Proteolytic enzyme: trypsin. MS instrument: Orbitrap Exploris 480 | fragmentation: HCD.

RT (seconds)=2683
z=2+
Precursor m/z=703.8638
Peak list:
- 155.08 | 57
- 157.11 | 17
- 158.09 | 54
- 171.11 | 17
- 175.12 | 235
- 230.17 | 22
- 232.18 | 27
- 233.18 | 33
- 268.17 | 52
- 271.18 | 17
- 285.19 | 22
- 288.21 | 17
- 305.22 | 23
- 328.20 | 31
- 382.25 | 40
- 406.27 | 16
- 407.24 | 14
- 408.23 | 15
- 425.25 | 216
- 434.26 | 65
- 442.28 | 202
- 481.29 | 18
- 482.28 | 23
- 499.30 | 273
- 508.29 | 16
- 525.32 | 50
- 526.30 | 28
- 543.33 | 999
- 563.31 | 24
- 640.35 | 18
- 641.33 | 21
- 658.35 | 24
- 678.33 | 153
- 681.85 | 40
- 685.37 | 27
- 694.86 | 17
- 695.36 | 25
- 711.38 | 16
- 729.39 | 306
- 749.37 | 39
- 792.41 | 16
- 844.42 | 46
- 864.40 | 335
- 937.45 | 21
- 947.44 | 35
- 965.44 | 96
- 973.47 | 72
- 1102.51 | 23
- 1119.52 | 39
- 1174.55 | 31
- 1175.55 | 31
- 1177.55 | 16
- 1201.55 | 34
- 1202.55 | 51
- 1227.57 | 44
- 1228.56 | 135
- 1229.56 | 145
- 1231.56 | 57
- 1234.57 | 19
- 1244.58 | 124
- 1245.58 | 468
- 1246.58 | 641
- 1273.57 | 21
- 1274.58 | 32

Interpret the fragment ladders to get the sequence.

Precursor m/z 703.8638, charge 2+, neutral mass 1405.713 Da.

y fragments, read from the C-terminus, starting with one water and one proton (19.018):
y1 175.12: +156.10 = R
y2 288.21: +113.09 = L/I
y4 442.28: +154.07 = possibly G + P (order not shown)
y5 543.33: +101.05 = T
y6 658.35: +115.02 = D
y7 729.39: +71.04 = A
y8 844.42: +115.03 = D
y9 973.47: +129.05 = E
From the end of the y ladder to the whole peptide (MH+): 433.25 = E with the terminal +304.21

b ions read from the N-terminal end; the starting point is a proton (1.007):
b1 434.26: +433.25 = E with the terminal +304.21
b2 563.31: +129.05 = E
b3 678.33: +115.02 = D
b4 749.37: +71.04 = A
b5 864.40: +115.03 = D
b6 965.44: +101.04 = T
b8 1119.52: +154.08 = possibly G + P (order not shown)
From the last b ion up to MH+ less water: 269.19 = possibly L/I + R (order not shown)

Reading, N- to C-terminus: (tmtpro)-EEDADT<gap 154.08>LR (unresolved stretches are given as masses). L is written for L/I.

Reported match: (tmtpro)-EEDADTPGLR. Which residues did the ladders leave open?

Gap 154.08 -> PG (154.074)
The peptide's calculated mass is 1405.701 Da.

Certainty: 99%
Peak annotations: y1 = 175.12; y2 = 288.21; y4 = 442.28; y5 = 543.33; y6 = 658.35; y7 = 729.39; y8 = 844.42; y9 = 973.47; b1 = 434.26; b2 = 563.31; b3 = 678.33; b4 = 749.37; b5 = 864.40; b6 = 965.44; b8 = 1119.52; y1-H2O = 157.11; y1-NH3 = 158.09; y2-NH3 = 271.18; y3-NH3 = 328.20; y4-NH3 = 425.25; y5-H2O = 525.32; y5-NH3 = 526.30; y6-H2O = 640.35; y6-NH3 = 641.33; y7-H2O = 711.38; b6-H2O = 947.44; a1 = 406.27; a6 = 937.45; p-H2O++ = 694.86; PG internal = 155.08; GL internal = 171.11; PGL internal = 268.17; whole tag = 305.22; p-H2O++ M+1 = 695.36